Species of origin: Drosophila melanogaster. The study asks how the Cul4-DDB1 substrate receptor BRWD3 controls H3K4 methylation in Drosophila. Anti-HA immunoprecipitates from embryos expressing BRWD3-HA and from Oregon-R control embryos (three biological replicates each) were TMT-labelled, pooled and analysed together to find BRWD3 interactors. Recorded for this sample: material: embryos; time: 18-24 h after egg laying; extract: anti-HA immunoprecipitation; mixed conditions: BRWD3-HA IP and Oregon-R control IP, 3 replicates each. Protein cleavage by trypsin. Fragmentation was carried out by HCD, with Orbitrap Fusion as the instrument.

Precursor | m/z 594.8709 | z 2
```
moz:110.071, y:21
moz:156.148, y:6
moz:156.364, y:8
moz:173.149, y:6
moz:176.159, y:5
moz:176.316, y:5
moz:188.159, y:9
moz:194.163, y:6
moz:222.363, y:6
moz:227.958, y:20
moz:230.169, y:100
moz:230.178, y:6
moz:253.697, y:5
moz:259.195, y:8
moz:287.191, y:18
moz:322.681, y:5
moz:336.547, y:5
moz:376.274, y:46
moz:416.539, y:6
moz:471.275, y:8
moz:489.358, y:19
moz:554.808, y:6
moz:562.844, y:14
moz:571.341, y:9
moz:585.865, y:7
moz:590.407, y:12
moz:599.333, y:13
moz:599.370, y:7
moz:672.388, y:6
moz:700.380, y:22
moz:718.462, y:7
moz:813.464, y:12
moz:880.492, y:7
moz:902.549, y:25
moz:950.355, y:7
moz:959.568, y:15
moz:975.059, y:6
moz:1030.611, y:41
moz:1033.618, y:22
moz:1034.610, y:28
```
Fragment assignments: 230.169 [intact tag]; 376.274 [y1]; 902.549 [y6]; 700.380 [b5]; 489.358 [y2]; 287.191 [b1]; 599.333 [b4]; 590.407 [y3]; 813.464 [b6]; 571.341 [a4]; 259.195 [a1]; 471.275 [b3]; 585.865 [prec-H2O++]; 718.462 [y4]; 672.388 [a5]
Possible peptides:
1) [TMT6plex]-GPSQTLK[TMT6plex] 0.98
Mods: a TMT 6/10/11-plex tag on the N-terminus and a TMT 6/10/11-plex tag on K7
Molecular formula: C47[13C]8H95N11[15N]2O15
Theoretical neutral mass: 1187.7280 Da
Precursor error: -0.6 ppm
Cleavages seen: 5 of 6
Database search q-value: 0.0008
Neutral mass: 1187.727 Da
Residues the ladder does not order: P2-S3